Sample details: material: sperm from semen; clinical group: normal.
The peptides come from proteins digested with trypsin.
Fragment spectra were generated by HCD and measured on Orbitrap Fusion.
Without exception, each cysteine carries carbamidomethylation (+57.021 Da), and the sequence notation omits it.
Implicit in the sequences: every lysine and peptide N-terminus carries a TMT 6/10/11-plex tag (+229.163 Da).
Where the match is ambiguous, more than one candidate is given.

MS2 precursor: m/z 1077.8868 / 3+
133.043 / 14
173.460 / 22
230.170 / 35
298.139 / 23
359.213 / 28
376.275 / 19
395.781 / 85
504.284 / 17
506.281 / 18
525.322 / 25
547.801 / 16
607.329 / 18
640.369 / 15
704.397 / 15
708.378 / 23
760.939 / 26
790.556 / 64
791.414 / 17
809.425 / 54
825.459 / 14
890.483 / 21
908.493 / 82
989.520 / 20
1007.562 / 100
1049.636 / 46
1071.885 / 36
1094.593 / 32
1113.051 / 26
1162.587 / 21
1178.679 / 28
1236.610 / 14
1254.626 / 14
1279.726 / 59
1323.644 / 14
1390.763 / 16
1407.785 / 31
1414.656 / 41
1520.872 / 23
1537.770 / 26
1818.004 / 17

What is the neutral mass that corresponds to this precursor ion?
Taking the proton mass 1.00728 off the m/z and then multiplying by 3 gives 3230.639 Da.

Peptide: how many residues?
23 residues.

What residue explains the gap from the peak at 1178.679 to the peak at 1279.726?
Delta = 101.047; match: threonine (T) (residue mass 101.048).

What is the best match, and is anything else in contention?
* EFTTTVVSCCPAELQTEGSN(deam)GKK | 99%

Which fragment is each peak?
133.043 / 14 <imm C(cam)>
173.460 / 22 <?>
230.170 / 35 <whole tag>
298.139 / 23 <int PAE>
359.213 / 28 <b1>
376.275 / 19 <y1>
395.781 / 85 <y3^2>
504.284 / 17 <?>
506.281 / 18 <b2>
525.322 / 25 <y6^2>
547.801 / 16 <?>
607.329 / 18 <b3>
640.369 / 15 <y8^2>
704.397 / 15 <y9^2>
708.378 / 23 <b4>
760.939 / 26 <y10^2>
790.556 / 64 <y3>
791.414 / 17 <b5-H2O>
809.425 / 54 <b5>
825.459 / 14 <y11^2>
890.483 / 21 <b6-H2O>
908.493 / 82 <b6>
989.520 / 20 <y14^2>
1007.562 / 100 <b7>
1049.636 / 46 <y6>
1071.885 / 36 <parent-H2O^3>
1094.593 / 32 <b8>
1113.051 / 26 <y16^2>
1162.587 / 21 <y17^2>
1178.679 / 28 <y7>
1236.610 / 14 <b9-H2O>
1254.626 / 14 <b9>
1279.726 / 59 <y8>
1323.644 / 14 <?>
1390.763 / 16 <y9-NH3>
1407.785 / 31 <y9>
1414.656 / 41 <b10>
1520.872 / 23 <y10>
1537.770 / 26 <?>
1818.004 / 17 <y13>

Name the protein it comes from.
Alanyl-tRNA editing protein Aarsd1 (AARSD1, Q9BTE6), residues 13 to 35.

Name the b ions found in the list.
b1, b2, b3, b4, b5, b6, b7, b8, b9 and b10.

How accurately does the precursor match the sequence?
Error in ppm: -0.7 (calculated m/z 1077.8875).